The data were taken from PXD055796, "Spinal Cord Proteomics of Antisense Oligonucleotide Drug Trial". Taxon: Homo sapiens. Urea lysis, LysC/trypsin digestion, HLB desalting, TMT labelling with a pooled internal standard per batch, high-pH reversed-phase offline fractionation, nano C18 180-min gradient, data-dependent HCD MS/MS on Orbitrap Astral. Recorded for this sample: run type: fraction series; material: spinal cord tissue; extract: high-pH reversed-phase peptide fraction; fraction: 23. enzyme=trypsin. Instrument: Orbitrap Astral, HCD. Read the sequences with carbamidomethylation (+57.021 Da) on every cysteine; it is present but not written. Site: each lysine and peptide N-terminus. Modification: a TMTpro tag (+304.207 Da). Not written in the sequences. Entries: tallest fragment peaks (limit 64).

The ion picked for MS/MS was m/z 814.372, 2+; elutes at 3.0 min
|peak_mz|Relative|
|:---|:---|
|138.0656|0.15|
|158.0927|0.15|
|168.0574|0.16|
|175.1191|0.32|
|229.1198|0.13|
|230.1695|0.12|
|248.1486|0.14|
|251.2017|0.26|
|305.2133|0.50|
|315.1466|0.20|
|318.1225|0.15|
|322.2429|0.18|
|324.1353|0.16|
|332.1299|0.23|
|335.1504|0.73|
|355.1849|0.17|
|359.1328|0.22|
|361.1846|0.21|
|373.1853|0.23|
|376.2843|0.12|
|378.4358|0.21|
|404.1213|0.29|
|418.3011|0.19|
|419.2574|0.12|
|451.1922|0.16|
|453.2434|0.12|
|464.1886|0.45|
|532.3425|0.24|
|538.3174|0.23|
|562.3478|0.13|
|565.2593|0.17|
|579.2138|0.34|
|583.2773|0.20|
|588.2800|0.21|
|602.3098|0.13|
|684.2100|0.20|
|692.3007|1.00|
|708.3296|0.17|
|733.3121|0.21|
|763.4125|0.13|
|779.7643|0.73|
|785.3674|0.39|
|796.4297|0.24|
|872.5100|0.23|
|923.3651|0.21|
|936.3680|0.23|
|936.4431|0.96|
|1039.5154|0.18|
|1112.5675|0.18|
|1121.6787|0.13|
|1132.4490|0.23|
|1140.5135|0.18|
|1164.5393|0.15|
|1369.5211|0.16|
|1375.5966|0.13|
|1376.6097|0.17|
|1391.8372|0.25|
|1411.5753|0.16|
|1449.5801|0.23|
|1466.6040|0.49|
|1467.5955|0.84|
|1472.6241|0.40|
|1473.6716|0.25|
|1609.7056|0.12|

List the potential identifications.
  LNCEDIDECR | 99%

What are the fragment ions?
158.09 -> y1-17; 175.12 -> y1; 305.21 -> tag ion; 318.12 -> y2-17; 335.15 -> y2; 404.12 -> internal NCE; 418.30 -> b1; 464.19 -> y3; 532.34 -> b2; 579.21 -> y4; 692.30 -> y5; 936.37 -> y7; 936.44 -> b5; 1164.54 -> b7

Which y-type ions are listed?
y1, y2, y3, y4, y5 and y7.

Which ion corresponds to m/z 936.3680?
m/z 936.3680 is assigned as y7, that is, the last 7 residues (EDIDECR), charge 1+.